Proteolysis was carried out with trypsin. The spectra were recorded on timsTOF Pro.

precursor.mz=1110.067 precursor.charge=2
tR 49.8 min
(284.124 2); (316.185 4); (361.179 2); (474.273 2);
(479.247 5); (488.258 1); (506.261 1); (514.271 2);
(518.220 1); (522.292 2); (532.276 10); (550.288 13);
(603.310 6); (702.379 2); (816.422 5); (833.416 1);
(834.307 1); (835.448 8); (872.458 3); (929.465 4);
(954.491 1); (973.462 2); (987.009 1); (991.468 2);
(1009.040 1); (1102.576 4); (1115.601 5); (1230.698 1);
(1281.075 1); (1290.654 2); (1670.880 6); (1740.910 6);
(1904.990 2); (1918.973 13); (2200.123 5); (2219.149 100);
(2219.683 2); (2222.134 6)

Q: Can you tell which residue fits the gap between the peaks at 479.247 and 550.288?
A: The spacing comes out at 71.041. That corresponds to alanine (A), residue mass 71.037.

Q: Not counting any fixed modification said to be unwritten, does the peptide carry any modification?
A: None to report.

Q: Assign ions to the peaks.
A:
y3	361.179
y4	474.273
y5	603.310
y6	702.379
y7	816.422
y10	1115.601
y16 2+	835.448
y17	1740.910
y19 2+	1009.040
b3	316.185
b4	479.247
b5	550.288
b8	833.416
b10	991.468
b13	1290.654
b5-H2O	532.276
b10-H2O	973.462
a5	522.292
parent	2219.149
internal PAD	284.124

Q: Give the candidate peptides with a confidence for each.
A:
  TTIYAPADGTISVLNVELGER (highly likely, 90%)

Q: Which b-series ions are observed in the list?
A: b3, b4, b5, b8, b10 and b13.

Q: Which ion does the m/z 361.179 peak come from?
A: That's y3 at m/z 361.179, in other words the last 3 residues (GER), charge 1+.

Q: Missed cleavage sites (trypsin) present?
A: Zero missed sites.